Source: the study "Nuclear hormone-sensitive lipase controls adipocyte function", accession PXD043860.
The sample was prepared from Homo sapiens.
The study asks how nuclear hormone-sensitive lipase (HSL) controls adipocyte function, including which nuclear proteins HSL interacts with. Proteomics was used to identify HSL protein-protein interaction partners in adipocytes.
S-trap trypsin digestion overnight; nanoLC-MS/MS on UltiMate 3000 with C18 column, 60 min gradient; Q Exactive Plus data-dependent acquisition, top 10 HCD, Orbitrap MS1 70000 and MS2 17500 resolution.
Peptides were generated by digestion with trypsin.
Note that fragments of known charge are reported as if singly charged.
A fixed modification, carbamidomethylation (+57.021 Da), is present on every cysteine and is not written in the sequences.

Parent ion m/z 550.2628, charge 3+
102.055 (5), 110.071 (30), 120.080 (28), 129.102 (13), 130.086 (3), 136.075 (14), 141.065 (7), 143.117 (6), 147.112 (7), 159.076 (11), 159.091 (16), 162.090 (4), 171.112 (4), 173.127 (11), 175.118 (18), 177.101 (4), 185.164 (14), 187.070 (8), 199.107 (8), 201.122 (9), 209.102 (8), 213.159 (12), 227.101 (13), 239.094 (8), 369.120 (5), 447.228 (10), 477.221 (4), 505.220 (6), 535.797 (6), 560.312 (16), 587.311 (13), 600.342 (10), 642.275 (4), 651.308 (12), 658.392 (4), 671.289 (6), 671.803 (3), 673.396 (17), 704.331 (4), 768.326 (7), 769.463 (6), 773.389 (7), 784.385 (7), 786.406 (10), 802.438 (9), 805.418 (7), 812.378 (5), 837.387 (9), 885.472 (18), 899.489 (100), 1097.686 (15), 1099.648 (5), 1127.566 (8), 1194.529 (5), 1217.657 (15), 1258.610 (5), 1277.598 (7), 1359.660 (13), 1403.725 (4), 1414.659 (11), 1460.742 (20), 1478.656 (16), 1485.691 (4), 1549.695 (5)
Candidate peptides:
  VAHFGYHWSLM[Oxidation]ER (0.99)
Elemental formula: C76H105N21O19S; Monoisotopic mass: 1647.7616 Da; Intensity explained: 33%; Bonds covered: 6 of 12; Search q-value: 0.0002; Neutral mass: 1647.767 Da; Order not fixed by the main ion series: H3-F4, G5-H7, S9-E12
Labelled peaks: 110.071 [immonium H]; 120.080 [immonium F]; 175.118 [y1]; 159.091 [immonium W]; 1478.656 [y11]; 136.075 [immonium Y]; 587.311 [y5-CH4SO]; 651.308 [y5]; 1414.659 [y11-CH4SO]; 837.387 [y6]; 784.385 [a7]; 773.389 [y6-CH4SO]; 1277.598 [y10-CH4SO]; 143.117 [a2]; 505.220 [int. HFGY]; 812.378 [b7]; 102.055 [immonium E]; 1549.695 [y12]; 1194.529 [y9]; 1485.691 [y12-CH4SO]; 171.112 [b2]